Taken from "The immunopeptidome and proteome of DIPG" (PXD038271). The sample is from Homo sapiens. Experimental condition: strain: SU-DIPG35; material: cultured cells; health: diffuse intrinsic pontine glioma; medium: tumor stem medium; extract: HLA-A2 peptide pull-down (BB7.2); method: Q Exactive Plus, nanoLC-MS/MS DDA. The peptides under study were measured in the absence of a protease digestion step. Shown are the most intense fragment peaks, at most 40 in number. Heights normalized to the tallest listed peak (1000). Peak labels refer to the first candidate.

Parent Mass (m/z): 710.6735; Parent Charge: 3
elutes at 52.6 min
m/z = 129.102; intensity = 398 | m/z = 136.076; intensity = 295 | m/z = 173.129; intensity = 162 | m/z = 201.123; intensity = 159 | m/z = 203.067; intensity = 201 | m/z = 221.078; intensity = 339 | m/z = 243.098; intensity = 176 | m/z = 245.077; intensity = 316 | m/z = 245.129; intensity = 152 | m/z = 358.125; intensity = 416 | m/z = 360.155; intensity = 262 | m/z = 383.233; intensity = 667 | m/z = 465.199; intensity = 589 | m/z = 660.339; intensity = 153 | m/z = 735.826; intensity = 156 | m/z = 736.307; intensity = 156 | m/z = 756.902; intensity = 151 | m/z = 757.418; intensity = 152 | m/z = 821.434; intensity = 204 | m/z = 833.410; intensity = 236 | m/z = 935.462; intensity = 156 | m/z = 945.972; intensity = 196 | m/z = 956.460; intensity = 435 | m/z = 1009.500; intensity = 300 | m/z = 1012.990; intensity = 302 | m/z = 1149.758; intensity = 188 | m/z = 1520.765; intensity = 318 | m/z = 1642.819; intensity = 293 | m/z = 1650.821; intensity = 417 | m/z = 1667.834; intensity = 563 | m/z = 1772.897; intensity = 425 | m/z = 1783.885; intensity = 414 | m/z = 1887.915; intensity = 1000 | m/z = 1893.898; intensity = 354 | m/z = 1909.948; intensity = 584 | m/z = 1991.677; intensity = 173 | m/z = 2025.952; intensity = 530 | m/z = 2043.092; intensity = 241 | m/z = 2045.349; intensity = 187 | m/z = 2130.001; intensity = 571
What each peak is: y2 +DS (221.078), y4 +PF (465.199), y13++ (756.902), y14++ +E (821.434), y15 +M (1772.897), y16 +D (1887.915), b2 +(+42.01)-AE (243.098), b3 +D (358.125), b14++ (833.410), b16 +PF (1909.948), b17++ +D (1012.990), y2-H2O (203.067), y16-H2O++ (935.462), prec (2130.001), internal PFD (360.155), Y immonium (136.076)
Putative peptide: (+42.01)-AEDMETKIKNYKTAPFDS
Certainty: 90%
Mods: acetylation on the N-terminus
Formula: C93H144N22O33S
Mass error: -0.0 ppm
Taxon: Homo sapiens
Precursor neutral mass: 2128.999 Da